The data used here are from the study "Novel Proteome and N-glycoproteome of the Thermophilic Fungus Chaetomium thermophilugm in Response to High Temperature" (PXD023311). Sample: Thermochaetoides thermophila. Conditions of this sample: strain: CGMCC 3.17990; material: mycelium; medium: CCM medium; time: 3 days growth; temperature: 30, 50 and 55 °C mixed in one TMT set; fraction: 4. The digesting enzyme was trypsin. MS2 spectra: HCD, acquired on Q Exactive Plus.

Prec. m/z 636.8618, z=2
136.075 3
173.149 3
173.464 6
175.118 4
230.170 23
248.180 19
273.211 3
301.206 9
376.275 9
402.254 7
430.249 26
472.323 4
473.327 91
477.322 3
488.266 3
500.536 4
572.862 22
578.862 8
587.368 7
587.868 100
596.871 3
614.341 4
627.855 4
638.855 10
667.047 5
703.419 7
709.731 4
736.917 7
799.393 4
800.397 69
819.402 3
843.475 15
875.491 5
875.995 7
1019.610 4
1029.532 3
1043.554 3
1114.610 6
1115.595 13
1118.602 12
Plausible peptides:
* (tmt)-AEPSADPK(tmt): confident
Chemical formula: C50[13C]8H95N11[15N]2O18; Intensity explained: 47%; Cleavages seen: 4 of 7; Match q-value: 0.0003; Protein match: phenylalanine--tRNA ligase (CTHT_0024970, G0S5P2); Protein positions: 330-337; Organism: Chaetomium thermophilum; Residues the ladder does not order: P3-D6
Annotated peaks: 473.327 = y2+, 800.397 = b6+, 430.249 = b2+, 230.170 = cleaved tag, 843.475 = y6+, 301.206 = b1+, 376.275 = y1+, 402.254 = a2+, 627.855 = parent-H2O++, 273.211 = a1+